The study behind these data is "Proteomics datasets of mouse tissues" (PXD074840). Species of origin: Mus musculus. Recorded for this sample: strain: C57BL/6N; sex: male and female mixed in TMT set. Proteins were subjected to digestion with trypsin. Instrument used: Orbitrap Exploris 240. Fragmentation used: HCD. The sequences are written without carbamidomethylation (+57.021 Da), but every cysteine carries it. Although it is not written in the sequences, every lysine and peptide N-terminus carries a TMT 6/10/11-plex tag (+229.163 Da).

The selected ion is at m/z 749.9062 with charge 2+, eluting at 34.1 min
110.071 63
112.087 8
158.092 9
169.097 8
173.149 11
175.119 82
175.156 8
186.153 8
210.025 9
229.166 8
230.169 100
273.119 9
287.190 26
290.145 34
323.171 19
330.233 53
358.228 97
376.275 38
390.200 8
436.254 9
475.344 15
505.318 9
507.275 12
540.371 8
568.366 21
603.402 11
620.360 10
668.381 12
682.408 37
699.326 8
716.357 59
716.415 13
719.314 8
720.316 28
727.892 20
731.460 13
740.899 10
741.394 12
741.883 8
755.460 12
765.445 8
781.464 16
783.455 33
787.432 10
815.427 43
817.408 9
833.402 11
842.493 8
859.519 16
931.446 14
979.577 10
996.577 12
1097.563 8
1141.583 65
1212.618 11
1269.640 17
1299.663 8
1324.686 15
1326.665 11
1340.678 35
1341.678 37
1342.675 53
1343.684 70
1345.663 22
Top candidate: GAPLNTPVTEDR
Reliability: confident, 99%
Next best: none close
Molecular formula: C61[13C]4H108N17[15N]O22 | Mass error: -0.8 ppm | Residues the ladder does not order: P3-L4, P7-V8, T9-E10
Assigned peaks: {"112.087": "R-NH3 immonium", "158.092": "y1-NH3", "169.097": "int. AP", "175.119": "y1", "230.169": "cleaved tag", "273.119": "y2-NH3", "287.190": "b1", "290.145": "y2", "330.233": "a2", "358.228": "b2", "540.371": "a4", "568.366": "b4", "682.408": "b5", "699.326": "y6-NH3", "716.357": "y6", "740.899": "prec-H2O^2", "741.394": "prec-NH3^2", "755.460": "a6", "765.445": "b6-H2O", "783.455": "b6", "817.408": "y7", "931.446": "y8", "979.577": "b8", "1141.583": "y10", "1212.618": "y11", "1324.686": "b11"}
Looks chimeric with: TNCDLYEK (2+, m/z 750.89): y1 376.275, y2 505.318, y3 668.381, b4 720.316, y4 781.464, b5 833.402